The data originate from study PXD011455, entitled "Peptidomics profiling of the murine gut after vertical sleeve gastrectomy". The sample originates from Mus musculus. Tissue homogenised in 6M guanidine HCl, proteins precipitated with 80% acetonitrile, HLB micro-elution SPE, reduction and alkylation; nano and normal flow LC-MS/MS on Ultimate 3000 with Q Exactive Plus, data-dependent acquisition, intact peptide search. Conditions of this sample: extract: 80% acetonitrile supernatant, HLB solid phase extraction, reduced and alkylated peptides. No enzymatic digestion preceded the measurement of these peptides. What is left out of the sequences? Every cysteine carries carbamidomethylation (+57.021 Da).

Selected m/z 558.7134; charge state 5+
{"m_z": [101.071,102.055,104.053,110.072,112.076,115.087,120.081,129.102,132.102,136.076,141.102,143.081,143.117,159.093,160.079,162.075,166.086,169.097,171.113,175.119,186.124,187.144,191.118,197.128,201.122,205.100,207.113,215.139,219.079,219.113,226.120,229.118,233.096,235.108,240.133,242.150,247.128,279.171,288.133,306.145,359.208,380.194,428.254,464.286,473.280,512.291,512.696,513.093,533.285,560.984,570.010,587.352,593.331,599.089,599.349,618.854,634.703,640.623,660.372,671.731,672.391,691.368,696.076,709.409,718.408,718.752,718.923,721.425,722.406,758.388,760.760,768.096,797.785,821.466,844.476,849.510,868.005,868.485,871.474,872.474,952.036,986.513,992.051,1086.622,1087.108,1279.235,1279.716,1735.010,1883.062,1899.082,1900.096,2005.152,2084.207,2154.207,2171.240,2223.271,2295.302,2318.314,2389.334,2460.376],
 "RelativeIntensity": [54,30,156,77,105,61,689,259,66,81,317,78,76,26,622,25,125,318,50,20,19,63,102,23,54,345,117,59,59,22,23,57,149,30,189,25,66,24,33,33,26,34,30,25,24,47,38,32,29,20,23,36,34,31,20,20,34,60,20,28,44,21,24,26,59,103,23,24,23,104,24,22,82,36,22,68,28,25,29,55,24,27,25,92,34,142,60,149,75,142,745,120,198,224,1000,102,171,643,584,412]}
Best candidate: MTPAAFSALPRWKQQNIKKEKGLF (confidence 99%)
Bonds covered: 14 of 23
Protein match: Villin-1 (Vil1, Q62468)
Residues: 804-827
Neutral mass: 2788.531 Da
Stretches of unproven order: M1-T2, P10-I17, K21-G22
Annotation: Q immonium = 101.071, E immonium = 102.055, M immonium = 104.053, internal AA-CO = 115.087, F immonium = 120.081, internal PA-CO = 141.102, internal AA = 143.081, internal GL-CO = 143.117, W immonium = 159.093, y1 = 166.086, internal PA = 169.097, internal GL = 171.113, internal KG = 186.124, internal AF-CO = 191.118, a2 = 205.100, internal FS-CO = 207.113, internal AF = 219.113, b2 = 233.096, internal FS = 235.108, internal PAA = 240.133, y2 = 279.171, internal AFS-H2O = 288.133, internal AFS = 306.145, internal EKGL = 428.254, y4 = 464.286, y22^5+ = 512.291, y5 = 593.331, y16^3+ = 671.731, y6 = 721.425, y7 = 849.510, y22^2+ = 1279.235, y15-NH3 = 1883.062, y15 = 1900.096, y17 = 2084.207, y18-NH3 = 2154.207, y18 = 2171.240, y19 = 2318.314, y20 = 2389.334, y21 = 2460.376